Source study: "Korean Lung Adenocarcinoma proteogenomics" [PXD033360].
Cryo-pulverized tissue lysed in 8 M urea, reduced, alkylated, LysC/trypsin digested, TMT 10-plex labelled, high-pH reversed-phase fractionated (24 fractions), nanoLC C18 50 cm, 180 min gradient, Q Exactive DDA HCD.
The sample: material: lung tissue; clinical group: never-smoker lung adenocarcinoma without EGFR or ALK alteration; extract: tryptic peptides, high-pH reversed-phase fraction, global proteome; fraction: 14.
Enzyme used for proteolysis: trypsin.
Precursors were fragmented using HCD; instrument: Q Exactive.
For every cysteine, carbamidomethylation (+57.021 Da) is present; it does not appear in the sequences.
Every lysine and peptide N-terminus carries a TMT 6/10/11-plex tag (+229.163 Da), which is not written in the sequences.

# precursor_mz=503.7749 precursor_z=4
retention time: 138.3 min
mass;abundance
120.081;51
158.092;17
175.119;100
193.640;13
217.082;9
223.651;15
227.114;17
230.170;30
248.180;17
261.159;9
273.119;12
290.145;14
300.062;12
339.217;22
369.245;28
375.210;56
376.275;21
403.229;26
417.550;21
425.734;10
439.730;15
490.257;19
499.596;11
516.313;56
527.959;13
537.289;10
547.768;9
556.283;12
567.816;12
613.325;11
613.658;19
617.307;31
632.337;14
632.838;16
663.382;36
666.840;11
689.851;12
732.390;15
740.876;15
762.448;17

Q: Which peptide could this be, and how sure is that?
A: RFTDEESRVFLLDR, 99%

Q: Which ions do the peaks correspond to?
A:
* 175.119 = y1 +R
* 290.145 = y2 +D
* 403.229 = y3 +L
* 516.313 = y4 +L
* 663.382 = y5 +F
* 762.448 = y6 +V
* 567.816 = y9²⁺ +ESR
* 632.337 = y10²⁺ +E
* 689.851 = y11²⁺ +D
* 193.640 = b1²⁺ +R
* 375.210 = b4²⁺ +FTD
* 439.730 = b5²⁺ +E
* 547.768 = b7²⁺ +ES
* 417.550 = b8³⁺ +R
* 499.596 = b10³⁺ +VF
* 537.289 = b11³⁺ +L
* 613.325 = b13³⁺ +LD
* 158.092 = y1-NH3
* 273.119 = y2-NH3
* 732.390 = b4-NH3
* 617.307 = b8-NH3²⁺
* 666.840 = b9-NH3²⁺
* 217.082 = internal TD
* 261.159 = internal FL
* 120.081 = immonium F
* 230.170 = whole tag
* 613.658 = b13³⁺+i
* 632.838 = y10²⁺+i

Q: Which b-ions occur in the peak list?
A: b1, b4, b5, b7, b8, b10, b11 and b13.